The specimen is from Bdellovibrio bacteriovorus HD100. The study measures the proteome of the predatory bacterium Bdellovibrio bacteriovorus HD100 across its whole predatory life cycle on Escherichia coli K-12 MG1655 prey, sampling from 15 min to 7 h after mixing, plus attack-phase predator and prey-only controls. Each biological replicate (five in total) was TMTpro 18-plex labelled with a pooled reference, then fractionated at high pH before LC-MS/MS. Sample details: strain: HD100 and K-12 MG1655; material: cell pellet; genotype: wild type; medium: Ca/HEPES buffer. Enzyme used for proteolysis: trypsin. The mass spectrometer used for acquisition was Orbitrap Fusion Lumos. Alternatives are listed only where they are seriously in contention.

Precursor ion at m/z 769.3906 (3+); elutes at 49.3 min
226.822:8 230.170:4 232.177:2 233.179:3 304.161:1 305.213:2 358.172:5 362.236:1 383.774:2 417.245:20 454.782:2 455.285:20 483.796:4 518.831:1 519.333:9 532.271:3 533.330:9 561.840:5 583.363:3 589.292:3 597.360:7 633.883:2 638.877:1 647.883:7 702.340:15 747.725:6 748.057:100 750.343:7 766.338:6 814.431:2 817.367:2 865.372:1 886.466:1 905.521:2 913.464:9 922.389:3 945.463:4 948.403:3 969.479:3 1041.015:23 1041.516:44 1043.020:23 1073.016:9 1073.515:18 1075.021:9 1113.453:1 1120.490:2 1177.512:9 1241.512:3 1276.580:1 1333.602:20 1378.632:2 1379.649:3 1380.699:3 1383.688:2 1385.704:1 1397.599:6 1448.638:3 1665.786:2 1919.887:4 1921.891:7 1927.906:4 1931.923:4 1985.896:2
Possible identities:
1) [TMTpro]-GK[TMTpro]DGVGATM[Oxidation]DSMDLER	80%
2) [TMTpro]-GK[TMTpro]DGVGATMDSM[Oxidation]DLER	20%
Source protein: Elongation factor G 2 (fusA2, Q6MP77); Position in protein: 45-60; Taxon: Bdellovibrio bacteriovorus; Precursor neutral mass: 2305.150 Da
Explained peaks for the first candidate: 304.161 is y2 | 305.213 is whole tag | 362.236 is b1 | 417.245 is y3 | 455.285 is b3²⁺ | 483.796 is b4²⁺ | 532.271 is y4 | 533.330 is b5²⁺ | 561.840 is b6²⁺ | 597.360 is b7²⁺ | 638.877 is b8-H2O²⁺ | 647.883 is b8²⁺ | 748.057 is prec-CH4SO³⁺ | 750.343 is y6 | 865.372 is y7 | 945.463 is b13²⁺ | 948.403 is y8-CH4SO | 1113.453 is y9 | 1120.490 is y10-CH4SO | 1177.512 is y11-CH4SO | 1241.512 is y11 | 1276.580 is y12-CH4SO | 1333.602 is y13-CH4SO | 1397.599 is y13 | 1448.638 is y14-CH4SO | 1927.906 is y15-NH3